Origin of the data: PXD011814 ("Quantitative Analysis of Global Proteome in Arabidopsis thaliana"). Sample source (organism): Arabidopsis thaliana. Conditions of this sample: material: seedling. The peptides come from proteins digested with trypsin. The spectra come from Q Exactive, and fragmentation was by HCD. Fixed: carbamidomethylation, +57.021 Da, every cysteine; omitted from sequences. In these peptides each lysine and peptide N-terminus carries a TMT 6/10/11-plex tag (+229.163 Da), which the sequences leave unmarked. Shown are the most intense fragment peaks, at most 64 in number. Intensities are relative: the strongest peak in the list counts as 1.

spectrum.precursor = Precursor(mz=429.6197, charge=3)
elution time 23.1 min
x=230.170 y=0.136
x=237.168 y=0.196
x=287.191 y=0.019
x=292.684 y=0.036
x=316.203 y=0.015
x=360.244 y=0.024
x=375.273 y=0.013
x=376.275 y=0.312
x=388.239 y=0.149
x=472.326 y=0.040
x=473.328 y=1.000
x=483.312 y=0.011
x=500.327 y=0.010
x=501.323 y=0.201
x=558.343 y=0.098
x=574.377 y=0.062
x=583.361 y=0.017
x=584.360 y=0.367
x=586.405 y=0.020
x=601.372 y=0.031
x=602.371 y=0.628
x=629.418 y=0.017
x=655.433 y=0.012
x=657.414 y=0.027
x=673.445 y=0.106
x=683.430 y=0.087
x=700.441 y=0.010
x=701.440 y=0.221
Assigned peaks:
376.28,y1
473.33,y2
237.17,y2^2+
287.19,b1
388.24,b2
501.32,b3
602.37,b4
701.44,b5
483.31,b3-H2O
584.36,b4-H2O
683.43,b5-H2O
360.24,a2
574.38,a4
673.45,a5
230.17,cleaved tag
Peptide call: GTITVIPK (firm, 99%)
Modifications: only the fixed ones
Precursor error: -0.2 ppm
Backbone bonds with an ion: 7 of 7
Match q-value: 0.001
Precursor neutral mass: 1285.837 Da
Order taken from the database: none